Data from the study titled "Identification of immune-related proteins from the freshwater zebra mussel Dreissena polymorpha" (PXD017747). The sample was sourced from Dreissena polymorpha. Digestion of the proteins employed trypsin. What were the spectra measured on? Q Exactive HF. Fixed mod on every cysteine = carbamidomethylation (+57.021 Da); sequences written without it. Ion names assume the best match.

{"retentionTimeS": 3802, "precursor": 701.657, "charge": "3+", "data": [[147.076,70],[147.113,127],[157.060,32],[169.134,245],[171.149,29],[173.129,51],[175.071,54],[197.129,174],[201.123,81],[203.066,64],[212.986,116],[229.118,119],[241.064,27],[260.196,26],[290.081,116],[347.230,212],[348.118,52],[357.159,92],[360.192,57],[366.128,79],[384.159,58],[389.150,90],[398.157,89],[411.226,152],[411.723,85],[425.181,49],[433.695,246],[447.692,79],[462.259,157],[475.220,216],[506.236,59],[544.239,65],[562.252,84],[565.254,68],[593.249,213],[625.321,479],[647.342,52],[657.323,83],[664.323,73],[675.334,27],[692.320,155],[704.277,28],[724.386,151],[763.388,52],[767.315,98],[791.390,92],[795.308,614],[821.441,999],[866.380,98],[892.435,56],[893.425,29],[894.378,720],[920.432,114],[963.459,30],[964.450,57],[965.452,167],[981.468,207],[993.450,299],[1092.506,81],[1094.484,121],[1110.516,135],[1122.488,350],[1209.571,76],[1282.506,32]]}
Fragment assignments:
ion	m/z
y1	147.113
y2	260.196
y3	347.230
y4	462.259
y5	625.321
y6	724.386
y7	821.441
y7(2+)	411.226
y8	981.468
y9	1110.516
y10	1209.571
b2	203.066
b4	506.236
b6	795.308
b6(2+)	398.157
b7	894.378
b7(2+)	447.692
b8	993.450
b9	1122.488
b10	1282.506
y8-18	963.459
y8-17	964.450
y9-18	1092.506
b6-18(2+)	389.150
a2	175.071
a6	767.315
a7	866.380
a8	965.452
internal PV-28	169.134
internal SL-28	173.129
internal PV	197.129
internal SL	201.123
internal EV	229.118
internal CE	290.081
internal YDS-18	348.118
internal CPV	357.159
internal PVY	360.192
internal YDS	366.128
internal PVYD	475.220
internal PVYDS	562.252
internal FRCE	593.249
internal PVYDSL	675.334
Top candidate: SDFRCEVVECPVYDSLK
Confidence: firm, 99%
Other candidates: none
Formula: C90H139N23O31S2
Calculated mass: 2101.9449 Da
Explained intensity: 81%
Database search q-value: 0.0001
Protein match: Sushi, von Willebrand factor type A, EGF and pentraxin domain-containing protein 1 (DPMN_082738, A0A9D3Y9T2)
Protein positions: 2839-2855
Observed mass: 2101.949 Da
Order not shown by the fragments: S1-D2, F3-R4, C5-E6